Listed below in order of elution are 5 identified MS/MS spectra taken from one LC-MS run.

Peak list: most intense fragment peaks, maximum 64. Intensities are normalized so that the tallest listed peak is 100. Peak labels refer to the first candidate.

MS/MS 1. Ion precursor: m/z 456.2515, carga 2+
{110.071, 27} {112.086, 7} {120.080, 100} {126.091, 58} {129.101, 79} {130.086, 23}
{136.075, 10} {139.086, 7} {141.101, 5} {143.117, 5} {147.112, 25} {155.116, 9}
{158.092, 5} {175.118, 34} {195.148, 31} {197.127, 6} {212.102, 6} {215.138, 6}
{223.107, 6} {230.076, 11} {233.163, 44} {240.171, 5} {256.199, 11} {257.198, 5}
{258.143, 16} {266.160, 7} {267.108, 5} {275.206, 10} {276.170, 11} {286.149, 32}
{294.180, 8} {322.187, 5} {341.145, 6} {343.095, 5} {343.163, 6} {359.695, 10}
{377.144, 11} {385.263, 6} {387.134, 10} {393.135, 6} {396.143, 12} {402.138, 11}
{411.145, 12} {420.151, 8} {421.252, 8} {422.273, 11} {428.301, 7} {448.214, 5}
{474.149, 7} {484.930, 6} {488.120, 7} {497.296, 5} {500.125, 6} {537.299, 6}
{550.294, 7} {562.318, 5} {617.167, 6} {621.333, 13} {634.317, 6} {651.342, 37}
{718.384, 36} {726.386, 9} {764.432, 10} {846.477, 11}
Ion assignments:
ion	m/z
y1+ +K	147.112
y2+ +K	275.206
y3+ +F	422.273
y4+ +D	537.299
y5+ +N	651.342
y6+ +I	764.432
y1-H2O+	129.101
y1-NH3+	130.086
y2-H2O+	257.198
y5-NH3+	634.317
a2+	233.163
internal-NDF	377.144
immonium F	120.080
Proposed sequence: FINDFKK [0.98]
PTMs: none
Intensity explained: 40%
Bonds covered: 6 of 6

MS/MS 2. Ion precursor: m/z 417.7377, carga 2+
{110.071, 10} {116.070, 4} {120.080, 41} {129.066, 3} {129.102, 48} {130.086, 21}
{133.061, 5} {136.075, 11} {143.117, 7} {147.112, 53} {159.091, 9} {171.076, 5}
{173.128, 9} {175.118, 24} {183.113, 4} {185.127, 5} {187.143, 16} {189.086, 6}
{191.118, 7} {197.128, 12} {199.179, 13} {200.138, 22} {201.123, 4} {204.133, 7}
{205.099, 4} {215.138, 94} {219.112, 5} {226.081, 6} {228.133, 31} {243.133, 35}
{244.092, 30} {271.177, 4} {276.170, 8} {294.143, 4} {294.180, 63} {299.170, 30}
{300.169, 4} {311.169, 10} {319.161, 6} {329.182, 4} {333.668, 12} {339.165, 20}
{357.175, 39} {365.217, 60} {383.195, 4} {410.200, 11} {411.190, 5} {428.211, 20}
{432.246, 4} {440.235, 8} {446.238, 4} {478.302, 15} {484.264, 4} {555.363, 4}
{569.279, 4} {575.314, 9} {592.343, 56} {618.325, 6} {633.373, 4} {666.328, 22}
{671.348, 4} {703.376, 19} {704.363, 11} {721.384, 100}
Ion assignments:
ion	m/z
y1+ +K	147.112
y2+ +F	294.180
y3+ +A	365.217
y4+ +I	478.302
y5+ +N	592.343
y6+ +E	721.384
b2+ +IE	243.133
b3+ +N	357.175
y1-H2O+	129.102
y1-NH3+	130.086
y2-H2O+	276.170
y5-NH3+	575.314
y6-H2O+	703.376
y6-NH3+	704.363
b3-H2O+	339.165
a2+	215.138
a3+	329.182
internal-IA	185.127
internal-AF-CO	191.118
internal-NI-CO	200.138
internal-AF	219.112
internal-EN-H2O	226.081
internal-NI	228.133
internal-EN	244.092
internal-NIA	299.170
internal-ENIA	428.211
internal-NIAF	446.238
immonium F	120.080
Proposed sequence: IENIAFK [0.98]
PTMs: none
Intensity explained: 76%
Bonds covered: 6 of 6

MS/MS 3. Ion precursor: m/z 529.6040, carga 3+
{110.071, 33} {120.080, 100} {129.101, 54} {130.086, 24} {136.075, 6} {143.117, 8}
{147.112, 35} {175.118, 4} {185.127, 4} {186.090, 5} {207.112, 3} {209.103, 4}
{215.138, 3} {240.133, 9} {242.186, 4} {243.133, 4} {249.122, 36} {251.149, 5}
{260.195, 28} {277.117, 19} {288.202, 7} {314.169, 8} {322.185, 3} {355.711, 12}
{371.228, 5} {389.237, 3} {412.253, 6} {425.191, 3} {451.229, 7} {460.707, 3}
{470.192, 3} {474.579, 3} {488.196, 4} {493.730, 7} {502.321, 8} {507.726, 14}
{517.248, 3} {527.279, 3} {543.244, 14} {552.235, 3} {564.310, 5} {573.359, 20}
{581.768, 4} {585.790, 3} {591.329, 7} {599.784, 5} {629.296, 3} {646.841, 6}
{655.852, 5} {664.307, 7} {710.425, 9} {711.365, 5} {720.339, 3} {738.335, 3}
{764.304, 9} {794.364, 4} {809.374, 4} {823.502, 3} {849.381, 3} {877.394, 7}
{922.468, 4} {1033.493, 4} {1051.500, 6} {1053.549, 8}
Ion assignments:
ion	m/z
y1+ +K	147.112
y2+ +I	260.195
y3+ +E	389.237
y4+ +L	502.321
y5+ +A	573.359
y6+ +H	710.425
y6++	355.711
y7+ +L	823.502
y7++	412.253
y9+ +DD	1053.549
y9++	527.279
y10++ +K	591.329
y11++ +E	655.852
b2+ +FE	277.117
b6+	764.304
b7+ +L	877.394
b8++ +H	507.726
b9++ +A	543.244
b10++ +L	599.784
b11++ +E	664.307
y1-H2O+	129.101
y1-NH3+	130.086
y2-H2O+	242.186
y3-H2O+	371.228
y11-H2O++	646.841
y12-H2O++	711.365
a2+	249.122
internal-AL	185.127
internal-HA	209.103
internal-LE-CO	215.138
internal-LE	243.133
internal-LH	251.149
internal-ALE	314.169
internal-LHA	322.185
internal-HALE	451.229
internal-EKDD	488.196
immonium H	110.071
immonium F	120.080
Proposed sequence: FEEKDDLHALEIK [0.99]
PTMs: none
Intensity explained: 83%
Bonds covered: 10 of 12

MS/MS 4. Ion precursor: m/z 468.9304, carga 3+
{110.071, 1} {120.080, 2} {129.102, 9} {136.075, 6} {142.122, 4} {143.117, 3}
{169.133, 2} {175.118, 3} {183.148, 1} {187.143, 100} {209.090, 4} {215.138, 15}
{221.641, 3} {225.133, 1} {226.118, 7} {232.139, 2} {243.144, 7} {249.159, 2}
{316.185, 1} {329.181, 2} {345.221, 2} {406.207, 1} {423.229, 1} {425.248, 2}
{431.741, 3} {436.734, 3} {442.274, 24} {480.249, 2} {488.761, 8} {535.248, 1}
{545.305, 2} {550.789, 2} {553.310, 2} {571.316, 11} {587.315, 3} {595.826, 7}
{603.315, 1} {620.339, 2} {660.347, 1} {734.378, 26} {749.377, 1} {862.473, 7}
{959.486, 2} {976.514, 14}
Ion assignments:
ion	m/z
y1+ +R	175.118
y2+ +G	232.139
y3+ +L	345.221
y4+ +P	442.274
y4++	221.641
y5+ +E	571.316
y6+ +Y	734.378
y7+ +K	862.473
y7++	431.741
y8+ +N	976.514
y8++	488.761
y9++ +I	545.305
y10++ +T	595.826
b2+ +TI	215.138
b3+ +T	316.185
y4-NH3+	425.248
y5-H2O+	553.310
y7-NH3++	423.229
y8-NH3+	959.486
y8-NH3++	480.249
y10-NH3++	587.315
a2+	187.143
internal-NK	243.144
internal-TIN	329.181
internal-NKY	406.207
internal-NKYE	535.248
immonium Y	136.075
Proposed sequence: TITINKYEPLGR [0.99]
PTMs: none
Intensity explained: 85%
Bonds covered: 10 of 11

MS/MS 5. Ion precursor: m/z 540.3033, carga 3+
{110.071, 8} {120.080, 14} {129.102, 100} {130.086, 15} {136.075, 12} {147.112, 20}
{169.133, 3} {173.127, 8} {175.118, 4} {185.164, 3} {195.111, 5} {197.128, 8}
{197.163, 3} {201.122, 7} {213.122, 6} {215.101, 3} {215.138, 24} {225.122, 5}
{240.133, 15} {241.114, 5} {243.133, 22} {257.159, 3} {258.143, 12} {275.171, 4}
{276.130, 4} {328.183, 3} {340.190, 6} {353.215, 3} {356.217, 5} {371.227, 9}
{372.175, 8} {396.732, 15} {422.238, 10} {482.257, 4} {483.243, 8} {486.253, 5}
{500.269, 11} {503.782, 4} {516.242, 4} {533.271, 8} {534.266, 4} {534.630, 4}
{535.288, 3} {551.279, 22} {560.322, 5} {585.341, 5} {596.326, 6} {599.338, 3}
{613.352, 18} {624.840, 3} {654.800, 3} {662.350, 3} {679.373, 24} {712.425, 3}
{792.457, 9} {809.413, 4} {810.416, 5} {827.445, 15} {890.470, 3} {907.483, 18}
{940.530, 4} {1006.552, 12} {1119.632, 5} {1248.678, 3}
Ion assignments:
ion	m/z
y1+ +K	147.112
y2+ +Q	275.171
y3+ +F	422.238
y4+ +E	551.279
y5+ +K	679.373
y5++	340.190
y6+ +I	792.457
y6++	396.732
y7+ +D	907.483
y8+ +V	1006.552
y8++	503.782
y9+ +I	1119.632
y9++	560.322
y10+ +E	1248.678
y10++	624.840
b2+ +KE	258.143
b3+ +I	371.227
b4+ +E	500.269
b5+ +I	613.352
b6+ +V	712.425
b7+ +D	827.445
b8+ +I	940.530
b10++ +KE	599.338
y1-H2O+	129.102
y1-NH3+	130.086
y2-H2O+	257.159
y4-H2O+	533.271
y5-NH3+	662.350
b2-H2O+	240.133
b2-NH3+	241.114
b3-H2O+	353.215
b4-H2O+	482.257
b4-NH3+	483.243
b5-NH3+	596.326
b7-NH3+	810.416
precursor-NH3+++	534.630
internal-VD	215.101
internal-EI-CO	215.138
internal-EI-H2O	225.122
internal-EI	243.133
internal-IVD	328.183
internal-IEI	356.217
internal-EIE	372.175
internal-DIKE	486.253
immonium F	120.080
Proposed sequence: KEIEIVDIKEFQK [0.99]
PTMs: none
Intensity explained: 84%
Bonds covered: 11 of 12

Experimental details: Digestion of the proteins employed trypsin. Tandem mass spectra were obtained on Orbitrap Exploris 480 by means of HCD fragmentation.